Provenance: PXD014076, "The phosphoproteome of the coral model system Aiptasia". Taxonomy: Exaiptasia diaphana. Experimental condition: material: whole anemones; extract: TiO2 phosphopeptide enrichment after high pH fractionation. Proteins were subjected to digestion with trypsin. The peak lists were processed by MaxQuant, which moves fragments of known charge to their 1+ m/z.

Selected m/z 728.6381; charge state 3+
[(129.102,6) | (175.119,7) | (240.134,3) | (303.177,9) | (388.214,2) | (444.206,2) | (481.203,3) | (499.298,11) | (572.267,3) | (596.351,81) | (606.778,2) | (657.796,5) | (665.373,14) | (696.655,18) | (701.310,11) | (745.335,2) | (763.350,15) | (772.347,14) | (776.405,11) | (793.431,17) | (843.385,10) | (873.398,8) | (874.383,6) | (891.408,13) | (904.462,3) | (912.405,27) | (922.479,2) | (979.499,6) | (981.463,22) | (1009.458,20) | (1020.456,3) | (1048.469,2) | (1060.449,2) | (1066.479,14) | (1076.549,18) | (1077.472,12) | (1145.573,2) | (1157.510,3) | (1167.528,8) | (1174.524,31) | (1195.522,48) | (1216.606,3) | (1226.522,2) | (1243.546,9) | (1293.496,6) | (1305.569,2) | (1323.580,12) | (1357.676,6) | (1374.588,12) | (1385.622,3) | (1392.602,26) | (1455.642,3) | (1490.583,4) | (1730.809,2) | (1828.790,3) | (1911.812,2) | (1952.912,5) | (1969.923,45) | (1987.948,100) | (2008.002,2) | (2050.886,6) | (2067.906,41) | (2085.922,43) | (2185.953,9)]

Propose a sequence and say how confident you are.
KEGEGAEAAS(+79.97)PGEQS(+79.97)PPVQR, very strong, 99%

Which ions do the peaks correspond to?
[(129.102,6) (n/a) | (175.119,7) (y1) | (240.134,3) (b2-H2O) | (303.177,9) (y2) | (388.214,2) (n/a) | (444.206,2) (b4) | (481.203,3) (n/a) | (499.298,11) (y4) | (572.267,3) (b6) | (596.351,81) (y5) | (606.778,2) (n/a) | (657.796,5) (y12-H3PO4(2+)) | (665.373,14) (y6-H3PO4) | (696.655,18) (n/a) | (701.310,11) (b7) | (745.335,2) (y6-H2O) | (763.350,15) (y6) | (772.347,14) (b8) | (776.405,11) (n/a) | (793.431,17) (y7-H3PO4) | (843.385,10) (b9) | (873.398,8) (y7-H2O) | (874.383,6) (y7-NH3) | (891.408,13) (y7) | (904.462,3) (n/a) | (912.405,27) (b10-H3PO4) | (922.479,2) (y8-H3PO4) | (979.499,6) (y9-H3PO4) | (981.463,22) (n/a) | (1009.458,20) (b11-H3PO4) | (1020.456,3) (y8) | (1048.469,2) (n/a) | (1060.449,2) (y9-NH3) | (1066.479,14) (b12-H3PO4) | (1076.549,18) (y10-H3PO4) | (1077.472,12) (y9) | (1145.573,2) (n/a) | (1157.510,3) (n/a) | (1167.528,8) (n/a) | (1174.524,31) (y10) | (1195.522,48) (b13-H3PO4) | (1216.606,3) (n/a) | (1226.522,2) (n/a) | (1243.546,9) (y11-H3PO4) | (1293.496,6) (b13) | (1305.569,2) (n/a) | (1323.580,12) (b14-H3PO4) | (1357.676,6) (n/a) | (1374.588,12) (n/a) | (1385.622,3) (y13-H3PO4) | (1392.602,26) (n/a) | (1455.642,3) (n/a) | (1490.583,4) (b15-H3PO4) | (1730.809,2) (n/a) | (1828.790,3) (y18-H3PO4) | (1911.812,2) (b19-H3PO4) | (1952.912,5) (n/a) | (1969.923,45) (n/a) | (1987.948,100) (n/a) | (2008.002,2) (n/a) | (2050.886,6) (n/a) | (2067.906,41) (n/a) | (2085.922,43) (n/a) | (2185.953,9) (n/a)]

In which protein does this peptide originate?
Lethal giant larvae (A0A913X5K3), residues 664 to 683 (shared; other genes: 1).